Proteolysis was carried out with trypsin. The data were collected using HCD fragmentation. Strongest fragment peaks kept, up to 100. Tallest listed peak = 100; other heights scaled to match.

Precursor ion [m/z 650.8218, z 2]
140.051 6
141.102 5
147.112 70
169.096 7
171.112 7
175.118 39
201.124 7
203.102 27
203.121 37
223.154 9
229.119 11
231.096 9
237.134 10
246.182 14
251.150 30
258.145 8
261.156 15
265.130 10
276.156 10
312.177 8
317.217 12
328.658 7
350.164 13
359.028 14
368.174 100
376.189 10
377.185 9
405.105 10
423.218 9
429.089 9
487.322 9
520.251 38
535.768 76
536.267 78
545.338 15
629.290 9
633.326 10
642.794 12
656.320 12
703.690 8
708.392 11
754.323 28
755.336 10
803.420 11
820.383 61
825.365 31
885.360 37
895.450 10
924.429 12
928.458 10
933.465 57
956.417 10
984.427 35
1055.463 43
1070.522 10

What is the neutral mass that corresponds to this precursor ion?
M = (m/z − 1.00728) × 2 = 1299.629 Da.

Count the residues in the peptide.
The peptide has 11 residues.

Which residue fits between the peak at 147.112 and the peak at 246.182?
Observed difference: 99.070. Matching residue: valine (V). Residue mass: 99.068.

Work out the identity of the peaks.
m/z 147.112: y1
m/z 246.182: y2
m/z 317.217: y3
m/z 545.338: y5
m/z 820.383: y7
m/z 933.465: y8
m/z 1070.522: y9
m/z 535.768: y9++
m/z 368.174: b3
m/z 885.360: b7
m/z 984.427: b8
m/z 1055.463: b9
m/z 350.164: b3-H2O
m/z 203.121: a2
m/z 171.112: internal-VA
m/z 201.124: internal-EV-CO
m/z 223.154: internal-HL-CO
m/z 229.119: internal-EV
m/z 237.134: internal-VH
m/z 251.150: internal-HL
m/z 405.105: internal-C[Carbamidomethyl]DE
m/z 536.267: y9++ isotope

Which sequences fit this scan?
MVHLC[Carbamidomethyl]DEVAVK
Confidence: 0.99

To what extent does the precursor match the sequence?
Calculated m/z: 650.8230; error: -1.9 ppm.

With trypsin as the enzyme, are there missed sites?
No, none.

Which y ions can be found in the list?
y1, y2, y3, y5, y7, y8 and y9.

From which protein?
3-methyl-2-oxobutanoate dehydrogenase (2-methylpropanoyl-transferring) (B9G79_13730, A0A1Z3NAU4, Bdellovibrio bacteriovorus), residues 235 to 245.